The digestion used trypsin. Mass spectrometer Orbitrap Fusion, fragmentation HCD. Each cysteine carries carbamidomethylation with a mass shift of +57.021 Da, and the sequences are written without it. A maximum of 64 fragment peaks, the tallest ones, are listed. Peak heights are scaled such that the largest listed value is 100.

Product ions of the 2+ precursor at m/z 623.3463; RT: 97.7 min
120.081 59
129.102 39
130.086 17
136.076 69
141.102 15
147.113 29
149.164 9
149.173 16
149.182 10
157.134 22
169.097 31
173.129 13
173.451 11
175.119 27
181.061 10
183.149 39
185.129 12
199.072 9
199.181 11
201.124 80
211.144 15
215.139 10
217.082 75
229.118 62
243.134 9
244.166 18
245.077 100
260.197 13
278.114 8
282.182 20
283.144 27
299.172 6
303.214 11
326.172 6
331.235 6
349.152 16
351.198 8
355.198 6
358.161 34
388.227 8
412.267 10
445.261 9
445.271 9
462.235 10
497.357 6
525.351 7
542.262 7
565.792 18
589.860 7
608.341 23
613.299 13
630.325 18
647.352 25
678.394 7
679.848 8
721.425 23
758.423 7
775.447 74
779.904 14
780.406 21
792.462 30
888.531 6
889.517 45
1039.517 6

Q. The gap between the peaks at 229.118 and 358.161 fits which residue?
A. The gap is 129.043, which matches glutamate (E), residue mass 129.043.

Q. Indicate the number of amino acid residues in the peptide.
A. It contains 10 residues.

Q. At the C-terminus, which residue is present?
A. Lysine, K.

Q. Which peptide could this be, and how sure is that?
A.
* DLEIPLFDRK	99%

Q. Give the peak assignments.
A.
201.124  a2
775.447  y6
229.118  b2
120.081  immonium F
129.102  y1-H2O
358.161  b3
147.113  y1
130.086  y1-NH3
303.214  y2
388.227  y6++
758.423  y6-NH3
678.394  y5
888.531  y7
Probable second peptide in the scan: DELPAIYNALK/2 at m/z 623.84, with b2 245.077, y2 260.197, y3 331.235, y5 608.341, y6 721.425, y7 792.462, y8 889.517